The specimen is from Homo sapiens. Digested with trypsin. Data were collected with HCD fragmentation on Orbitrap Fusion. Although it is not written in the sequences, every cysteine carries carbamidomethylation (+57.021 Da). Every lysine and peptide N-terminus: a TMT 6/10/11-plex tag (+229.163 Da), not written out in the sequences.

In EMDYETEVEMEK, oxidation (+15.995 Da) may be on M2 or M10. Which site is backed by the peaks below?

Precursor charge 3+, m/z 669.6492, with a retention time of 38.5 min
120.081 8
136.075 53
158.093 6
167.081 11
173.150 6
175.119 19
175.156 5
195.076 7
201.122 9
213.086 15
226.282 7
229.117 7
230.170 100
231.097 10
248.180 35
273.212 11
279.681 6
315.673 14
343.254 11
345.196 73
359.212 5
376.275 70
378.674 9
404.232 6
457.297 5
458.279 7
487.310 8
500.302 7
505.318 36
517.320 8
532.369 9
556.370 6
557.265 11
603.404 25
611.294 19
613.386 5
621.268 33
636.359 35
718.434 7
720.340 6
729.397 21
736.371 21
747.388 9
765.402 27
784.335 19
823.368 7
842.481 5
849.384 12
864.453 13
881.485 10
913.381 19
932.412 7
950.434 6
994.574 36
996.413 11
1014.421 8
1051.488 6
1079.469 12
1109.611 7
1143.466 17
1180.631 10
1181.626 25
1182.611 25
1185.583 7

Evidence: b3 at 621.268, y3 at 636.359 and y4 at 765.402. Fits M2. Does not fit M10. It sits on M2: EM(+15.99)DYETEVEMEK.

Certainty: 99%
Peak labels:
230.170	tag ion
376.275	y1
136.075	immonium Y
505.318	y2
636.359	y3
621.268	b3
765.402	y4
784.335	b4
913.381	b5
1143.466	b7
849.384	b5-CH4SO
1079.469	b7-CH4SO
996.413	b6-H2O
747.388	y4-H2O
1014.421	b6
487.310	y2-H2O
950.434	b6-CH4SO
720.340	b4-CH4SO
359.212	b1